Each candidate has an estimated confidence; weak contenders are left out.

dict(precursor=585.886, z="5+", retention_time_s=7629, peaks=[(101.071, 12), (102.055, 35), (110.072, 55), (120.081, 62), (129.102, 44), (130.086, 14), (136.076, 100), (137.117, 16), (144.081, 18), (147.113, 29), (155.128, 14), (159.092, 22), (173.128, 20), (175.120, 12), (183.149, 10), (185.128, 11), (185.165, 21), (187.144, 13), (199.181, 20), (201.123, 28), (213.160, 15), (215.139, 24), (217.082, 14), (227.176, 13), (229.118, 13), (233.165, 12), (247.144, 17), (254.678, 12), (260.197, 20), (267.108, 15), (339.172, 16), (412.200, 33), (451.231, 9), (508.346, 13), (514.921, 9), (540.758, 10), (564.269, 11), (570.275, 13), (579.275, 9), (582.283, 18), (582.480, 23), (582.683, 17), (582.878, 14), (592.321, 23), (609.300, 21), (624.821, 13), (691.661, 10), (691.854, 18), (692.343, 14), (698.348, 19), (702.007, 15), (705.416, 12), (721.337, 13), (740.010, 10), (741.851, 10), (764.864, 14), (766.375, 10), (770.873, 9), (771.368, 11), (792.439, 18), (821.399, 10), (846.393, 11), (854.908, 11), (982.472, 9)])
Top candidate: HEALKEN(+0.98)GVTHPIDYHTTDYVDEIK
P(correct): 90%
PTMs: deamidation on N7
Calculated mass: 2924.3828 Da
Intensity explained: 43%
Source protein: Synaptic vesicle membrane protein VAT-1 homolog (VAT1, Q99536)
Position in protein: 226-250
Observed mass: 2924.394 Da
Stretches of unproven order: H1-E2, A3-L4, K5-E6, G8-H11, P12-D14, Y15-T17, T18-D22
Labelled peaks: 147.113 is y(1); 260.197 is y(2); 982.472 is y(8); 854.908 is y(14)^2; 570.275 is y(14)^3; 740.010 is y(19)^3; 267.108 is b(2); 451.231 is b(4); 412.200 is b(7)^2; 609.300 is b(11)^2; 514.921 is b(14)^3; 846.393 is b(22)^3; 129.102 is y(1)-H2O; 130.086 is y(1)-NH3; 582.283 is prec-H2O^5; 582.480 is prec-NH3^5; 102.055 is Imm-E; 110.072 is Imm-H; 136.076 is Imm-Y; 582.683 is prec-NH3^5 M+1; 582.878 is prec-NH3^5 M+2

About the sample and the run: The specimen is from Homo sapiens. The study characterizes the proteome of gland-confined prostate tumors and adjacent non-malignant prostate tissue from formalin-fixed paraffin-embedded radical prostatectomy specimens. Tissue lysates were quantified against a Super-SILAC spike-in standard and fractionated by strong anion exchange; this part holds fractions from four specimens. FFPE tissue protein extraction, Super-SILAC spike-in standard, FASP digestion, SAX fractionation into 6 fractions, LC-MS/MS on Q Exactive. Sample conditions: material: prostate tissue (FFPE); method: Super-SILAC spike-in, Q Exactive; extract: whole cell protein extract, FASP, SAX fractionated. enzyme=trypsin. The spectra were recorded with HCD fragmentation.